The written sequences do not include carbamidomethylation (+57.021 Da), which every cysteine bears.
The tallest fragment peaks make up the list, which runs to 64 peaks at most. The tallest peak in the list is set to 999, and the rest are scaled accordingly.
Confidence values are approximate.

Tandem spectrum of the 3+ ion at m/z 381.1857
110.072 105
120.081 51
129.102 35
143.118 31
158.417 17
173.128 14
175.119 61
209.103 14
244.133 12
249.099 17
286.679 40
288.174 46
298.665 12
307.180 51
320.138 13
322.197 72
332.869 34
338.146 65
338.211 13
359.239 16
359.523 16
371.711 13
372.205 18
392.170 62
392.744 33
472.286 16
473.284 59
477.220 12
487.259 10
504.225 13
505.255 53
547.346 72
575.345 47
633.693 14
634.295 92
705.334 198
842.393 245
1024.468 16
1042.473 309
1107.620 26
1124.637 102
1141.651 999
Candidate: VAEHAEICGR (prob. 0.99)
PTMs: only the fixed ones; Calculated mass: 1140.5346 Da; Intensity explained: 40%; Bonds covered: 7 of 9; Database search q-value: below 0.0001; From protein: Isoleucine--tRNA ligase (ileS, Q8XA49); Position in protein: 914-923; Species: Escherichia coli; Precursor neutral mass: 1140.535 Da; Order not fixed by the main ion series: A2-E3, C8-G9
Assigned peaks:
H immonium: 110.072
a2: 143.118
y1: 175.119
AEH internal: 338.146
y3: 392.170
y8-H2O^2+: 477.220
y4: 505.255
y5: 634.295
y6: 705.334
y7: 842.393
y9-H2O: 1024.468
y9: 1042.473

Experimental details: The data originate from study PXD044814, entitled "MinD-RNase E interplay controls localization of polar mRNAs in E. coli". Source species: Escherichia coli. Recorded for this sample: strain: chi1488 (minicell-producing); material: minicells (cell poles); extract: anti-GFP pull-down of MS2-GFP-bound RNA, on-bead tryptic digest. Digestion was done with trypsin. Data acquired on Q Exactive Plus. The peak lists were processed by MaxQuant, which moves fragments of known charge to their 1+ m/z.